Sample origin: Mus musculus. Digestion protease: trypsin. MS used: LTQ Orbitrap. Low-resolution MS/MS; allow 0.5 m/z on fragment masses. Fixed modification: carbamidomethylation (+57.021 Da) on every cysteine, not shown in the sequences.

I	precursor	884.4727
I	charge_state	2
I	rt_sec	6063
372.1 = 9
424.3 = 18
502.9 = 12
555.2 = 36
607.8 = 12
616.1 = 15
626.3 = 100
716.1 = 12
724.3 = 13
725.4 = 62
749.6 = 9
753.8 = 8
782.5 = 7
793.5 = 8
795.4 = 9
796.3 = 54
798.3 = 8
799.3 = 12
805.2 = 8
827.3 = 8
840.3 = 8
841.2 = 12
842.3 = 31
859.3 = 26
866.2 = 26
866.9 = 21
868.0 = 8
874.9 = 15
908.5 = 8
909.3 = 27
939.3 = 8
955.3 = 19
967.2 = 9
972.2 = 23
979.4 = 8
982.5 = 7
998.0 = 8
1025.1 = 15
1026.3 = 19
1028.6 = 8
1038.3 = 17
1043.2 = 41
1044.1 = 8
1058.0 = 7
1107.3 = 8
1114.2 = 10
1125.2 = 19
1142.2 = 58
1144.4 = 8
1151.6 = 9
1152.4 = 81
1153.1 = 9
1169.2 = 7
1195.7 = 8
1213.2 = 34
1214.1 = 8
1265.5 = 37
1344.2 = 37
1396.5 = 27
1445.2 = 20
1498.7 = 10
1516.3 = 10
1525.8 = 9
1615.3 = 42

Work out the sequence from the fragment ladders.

The 2+ precursor ion, m/z 884.4727, has neutral mass 1766.931 Da.

y series read C-terminus first; origin at water plus a proton (19.018):
y? 555.2: +536.2 = unidentified residues
y? 626.3: +71.1 = A
y? 725.4: +99.1 = V
y? 796.3: +70.9 = A
y? 909.3: +113.0 = L/I
y? 1038.3: +129.0 = E
y? 1152.4: +114.1 = N
y? 1265.5: +113.1 = L/I
y? 1396.5: +131.0 = M
y? 1525.8: +129.3 = E
MH+ - last y ion: 242.1 = tentatively E + L/I, or K/Q + N, order unknown

Beginning at a proton (1.007), read the b ions from the N-terminus:
b? 372.1: +371.1 = unidentified residues
b? 502.9: +130.8 = M
b? 616.1: +113.2 = L/I
b? 859.3: +243.2 = tentatively D + K/Q, or E + N, or G + W, or R + S, order unknown
b? 972.2: +112.9 = L/I
b? 1043.2: +71.0 = A
b? 1142.2: +99.0 = V
b? 1213.2: +71.0 = A
b? 1344.2: +131.0 = M
b? 1516.3: +172.1 = tentatively A + T, or D + G, order unknown
Step from the last b ion to MH+ less water: 233.6 = tentatively A + Y, or F + S, or H + P, or M(+15.99) + S, order unknown

Reading, N- to C-terminus: [gap 242.1]EMLNELAVAM[gap 172.1][gap 233.6] (unresolved stretches are given as masses). I and L are not distinguished.

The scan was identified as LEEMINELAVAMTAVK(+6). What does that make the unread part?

242.1 = LE (calculated 242.127)
172.1 = TA (calculated 172.085)
233.6 = VK(+6) (calculated 233.184)
Its calculated mass is 1766.925 Da, and the precursor gives 1766.931.

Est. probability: 0.99
Fragment annotation: 372.1 [b3+] | 502.9 [b4+] | 555.2 [y5+] | 616.1 [b5+] | 626.3 [y6+] | 725.4 [y7+] | 796.3 [y8+] | 841.2 [b7-H2O+] | 842.3 [b7-NH3+] | 859.3 [b7+] | 909.3 [y9+] | 955.3 [b8-NH3+] | 972.2 [b8+] | 1026.3 [b9-NH3+] | 1038.3 [y10+] | 1043.2 [b9+] | 1044.1 [b9+ 13C] | 1125.2 [b10-NH3+] | 1142.2 [b10+] | 1152.4 [y11+] | 1213.2 [b11+] | 1214.1 [b11+ 13C] | 1265.5 [y12+] | 1344.2 [b12+] | 1396.5 [y13+] | 1498.7 [b14-H2O+] | 1516.3 [b14+] | 1525.8 [y14+]